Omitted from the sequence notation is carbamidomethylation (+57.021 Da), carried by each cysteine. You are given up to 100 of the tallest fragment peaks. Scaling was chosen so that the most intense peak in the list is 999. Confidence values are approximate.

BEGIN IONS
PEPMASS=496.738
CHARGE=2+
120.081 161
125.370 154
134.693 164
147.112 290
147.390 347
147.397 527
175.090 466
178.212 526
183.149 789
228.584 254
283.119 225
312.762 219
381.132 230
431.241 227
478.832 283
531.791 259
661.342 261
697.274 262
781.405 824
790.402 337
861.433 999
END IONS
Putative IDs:
1. MAEVMHFK | 0.99
Modifications: none | Theoretical neutral mass: 991.4619 Da | Matched intensity: 35% | Bond coverage: 5 of 7 | Neutral mass: 991.461 Da | Order not fixed by the main ion series: V4-M5, H6-F7
Labelled peaks: 861.43 [y7] | 175.09 [a2] | 790.40 [y6] | 147.11 [y1] | 661.34 [y5] | 431.24 [y3] | 120.08 [immonium F]

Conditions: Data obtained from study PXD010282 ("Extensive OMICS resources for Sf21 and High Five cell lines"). The study's record names Spodoptera frugiperda and Trichoplusia ni. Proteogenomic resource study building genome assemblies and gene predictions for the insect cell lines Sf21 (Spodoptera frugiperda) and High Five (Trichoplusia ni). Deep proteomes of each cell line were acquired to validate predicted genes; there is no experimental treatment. Experimental condition: strain: High Five; material: cells; extract: tryptic peptides, high pH reversed-phase prefractionated; method: MaxQuant Andromeda peak list, HCD FTMS. The peptides result from digestion with trypsin. Fragment peaks have been charge-reduced to 1+ wherever their charge could be determined.